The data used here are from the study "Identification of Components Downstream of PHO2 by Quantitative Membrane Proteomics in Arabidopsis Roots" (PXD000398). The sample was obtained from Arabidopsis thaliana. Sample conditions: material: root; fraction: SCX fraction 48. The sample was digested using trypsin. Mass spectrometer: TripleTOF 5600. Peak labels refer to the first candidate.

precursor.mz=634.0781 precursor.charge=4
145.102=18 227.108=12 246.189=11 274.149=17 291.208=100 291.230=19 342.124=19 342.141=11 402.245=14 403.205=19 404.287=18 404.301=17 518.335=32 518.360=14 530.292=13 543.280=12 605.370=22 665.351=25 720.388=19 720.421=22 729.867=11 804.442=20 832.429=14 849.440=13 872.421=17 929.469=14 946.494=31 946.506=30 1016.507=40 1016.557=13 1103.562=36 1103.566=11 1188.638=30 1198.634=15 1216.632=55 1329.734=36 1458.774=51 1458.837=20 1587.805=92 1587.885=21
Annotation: 404.301 -> y2 | 518.335 -> y3 | 605.370 -> y4 | 720.388 -> y5 | 849.440 -> y6 | 946.494 -> y7 | 274.149 -> b1 | 804.442 -> b4 | 1016.507 -> b6 | 1103.562 -> b7 | 1216.632 -> b8 | 1329.734 -> b9 | 665.351 -> b9^2 | 1458.774 -> b10 | 1587.805 -> b11 | 832.429 -> y6-NH3 | 929.469 -> y7-NH3 | 543.280 -> b7-H2O^2 | 1198.634 -> b8-H2O | 1188.638 -> a8 | 402.245 -> internal EK[iTRAQ4plex]
Best candidate: [iTRAQ4plex]-EEEK[iTRAQ4plex]PDSILEEPEDSNIK[iTRAQ4plex], 99%
Modified residues: an iTRAQ 4-plex tag on the N-terminus, an iTRAQ 4-plex tag on K4 and an iTRAQ 4-plex tag on K18
Calculated monoisotopic mass: 2532.2808 Da
Mass error: +1.0 ppm
Cleavages seen: 13 of 17
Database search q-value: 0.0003
Order not shown by the fragments: E2-K4, P5-D6, I17-K18